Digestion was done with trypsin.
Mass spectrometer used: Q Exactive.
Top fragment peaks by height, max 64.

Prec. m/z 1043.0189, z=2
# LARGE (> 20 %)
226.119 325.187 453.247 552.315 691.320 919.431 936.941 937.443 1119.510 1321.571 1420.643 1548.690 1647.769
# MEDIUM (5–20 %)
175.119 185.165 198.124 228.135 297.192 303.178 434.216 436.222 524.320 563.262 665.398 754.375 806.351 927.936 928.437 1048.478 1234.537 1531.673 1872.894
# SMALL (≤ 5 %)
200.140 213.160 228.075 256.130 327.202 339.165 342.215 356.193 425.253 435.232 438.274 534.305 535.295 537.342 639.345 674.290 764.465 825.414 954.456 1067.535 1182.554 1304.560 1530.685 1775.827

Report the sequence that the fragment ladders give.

The precursor appears at m/z 1043.0189 with charge 2+; its neutral mass is 2084.023 Da.

With water plus a proton (19.018) as the starting point, the y ladder from the C-terminus reads:
y1 175.119: +156.101 = R
y2 303.178: +128.059 = Q
y3 434.216: +131.038 = M
y4 563.262: +129.046 = E
y5 691.320: +128.058 = Q
y6 806.351: +115.031 = D
y7 919.431: +113.080 = L/I
y8 1048.478: +129.047 = E
y9 1119.510: +71.032 = A
y10 1234.537: +115.027 = D
y11 1321.571: +87.034 = S
y12 1420.643: +99.072 = V
y13 1548.690: +128.047 = Q
y14 1647.769: +99.079 = V
y15 1775.827: +128.058 = Q
y16 1872.894: +97.067 = P
Last y -> MH+ (whole peptide): 212.14 = possibly L/I + V (order not shown)

b-ion series, N-terminus onward, starting at 1.007 (a proton):
b2 213.160: +212.153 = possibly L/I + V (order not shown)
b4 438.274: +225.114 = possibly P + Q (order not shown)
b5 537.342: +99.068 = V
b6 665.398: +128.056 = Q
b7 764.465: +99.067 = V

The steps fix <212.153>PQVQVSDAELDQEMQR, where a mass stands for residues that they leave open. L is written for L/I.

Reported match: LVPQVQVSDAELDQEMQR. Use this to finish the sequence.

212.153 Da is LV, whose residues add up to 212.152.
Calculated mass 2084.021 Da; observed 2084.023 Da.

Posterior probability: 99%
Marked peaks: {"y1": 175.119, "a2": 185.165, "internal-PQ-CO": 198.124, "internal-QV-CO": 200.140, "b2": 213.160, "internal-PQ": 226.119, "internal-QV": 228.135, "y2": 303.178, "internal-VPQ": 325.187, "internal-VQV": 327.202, "internal-QVQ": 356.193, "y3": 434.216, "b4": 438.274, "internal-PQVQ": 453.247, "b5": 537.342, "internal-PQVQV": 552.315, "y4": 563.262, "internal-PQVQVS": 639.345, "b6": 665.398, "y5-NH3": 674.290, "y5": 691.320, "b7": 764.465, "y6": 806.351, "y7": 919.431, "y16-H2O++": 927.936, "y16-NH3++": 928.437, "y16++": 936.941, "y16++ iso1": 937.443, "y8": 1048.478, "y9": 1119.510, "y10": 1234.537, "y11": 1321.571, "y12": 1420.643, "y13-H2O": 1530.685, "y13-NH3": 1531.673, "y13": 1548.690, "y14": 1647.769, "y15": 1775.827, "y16": 1872.894}